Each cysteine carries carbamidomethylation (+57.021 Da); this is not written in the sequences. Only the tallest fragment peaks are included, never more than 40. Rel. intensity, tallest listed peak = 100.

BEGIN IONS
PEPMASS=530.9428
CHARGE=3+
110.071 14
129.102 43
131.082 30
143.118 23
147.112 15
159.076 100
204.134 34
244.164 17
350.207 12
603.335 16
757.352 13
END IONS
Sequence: TGASAPDFQLKGVDGK
Conf.: 90%
Competing matches: -
Modified residues: none
Theoretical neutral mass: 1589.8049 Da
Precursor error: +1.0 ppm
Matched intensity: 79%
Bond coverage: 4 of 15
Precursor neutral mass: 1589.807 Da
What each peak is: y1 = 147.112 | y2 = 204.134 | y6 = 603.335 | b2 = 159.076 | y1-H2O = 129.102 | y7-NH3^2+ = 350.207 | a2 = 131.082

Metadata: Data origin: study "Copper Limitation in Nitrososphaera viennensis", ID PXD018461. The sample is from Nitrososphaera viennensis EN76. Sample conditions: strain: EN76; material: cells; treatment: copper limitation (TETA chelator); time: 13 days; extract: TRIzol protein extract. Enzyme used for proteolysis: trypsin. Data were collected on Q Exactive Plus. Fragment peaks have been charge-reduced to 1+ wherever their charge could be determined.